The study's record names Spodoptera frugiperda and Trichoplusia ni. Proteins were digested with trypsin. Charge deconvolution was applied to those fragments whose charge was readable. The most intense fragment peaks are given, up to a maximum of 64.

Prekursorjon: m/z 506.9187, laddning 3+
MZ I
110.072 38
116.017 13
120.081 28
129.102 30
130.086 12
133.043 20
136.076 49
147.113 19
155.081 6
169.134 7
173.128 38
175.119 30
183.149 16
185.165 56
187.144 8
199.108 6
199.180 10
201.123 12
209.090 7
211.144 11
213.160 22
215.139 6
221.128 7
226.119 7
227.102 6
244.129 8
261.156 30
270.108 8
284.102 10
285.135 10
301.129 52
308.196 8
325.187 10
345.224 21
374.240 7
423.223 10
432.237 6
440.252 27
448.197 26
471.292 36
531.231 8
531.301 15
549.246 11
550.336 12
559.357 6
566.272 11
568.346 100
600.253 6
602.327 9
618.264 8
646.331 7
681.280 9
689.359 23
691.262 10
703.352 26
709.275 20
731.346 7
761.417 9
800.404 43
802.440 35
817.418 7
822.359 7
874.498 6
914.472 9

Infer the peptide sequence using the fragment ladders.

Precursor at m/z 506.9187 and 3+, hence neutral mass 1517.734 Da.

From a start of water plus a proton (19.018), the y ions read from the C-terminal end:
y1 147.113: +128.095 = K
y2 261.156: +114.043 = N
y3 374.240: +113.084 = L/I
y4 471.292: +97.052 = P
y5 568.346: +97.054 = P
Intact peptide (MH+) less the final y ion: 950.40 = a stretch of undetermined residues

b series, read from the N-terminus, beginning at a proton (1.007):
b2 301.129: +300.122 = a gap that may be H + Y, or N + W (this step gives no order)
b3 448.197: +147.068 = F
b4 549.246: +101.049 = T
b5 709.275: +160.029 = C(+57.02)
b6 822.359: +113.084 = L/I

Joining the ladders at b 822.359 and y 568.346: 129.04 = E

These steps get as far as {300.122}FTC[+57.0215]LEPPLNK, leaving the gaps open. Read L as L or I.

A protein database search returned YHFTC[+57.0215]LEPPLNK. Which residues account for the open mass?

YH weighs 300.122, for the gap of 300.122.
The peptide's calculated mass is 1517.734 Da.

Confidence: 99%
Fragment ions:
* 147.113 = y1
* 261.156 = y2
* 374.240 = y3
* 471.292 = y4
* 568.346 = y5
* 301.129 = b2
* 448.197 = b3
* 549.246 = b4
* 709.275 = b5
* 822.359 = b6
* 129.102 = y1-H2O
* 130.086 = y1-NH3
* 244.129 = y2-NH3
* 531.231 = b4-H2O
* 691.262 = b5-H2O
* 681.280 = a5
* 183.149 = int PL-CO
* 199.108 = int EP-CO
* 209.090 = int EP-H2O
* 211.144 = int PL
* 227.102 = int EP
* 285.135 = int HF
* 308.196 = int PPL
* 325.187 = int PLN
* 110.072 = imm H
* 120.081 = imm F
* 133.043 = imm C(cam)
* 136.076 = imm Y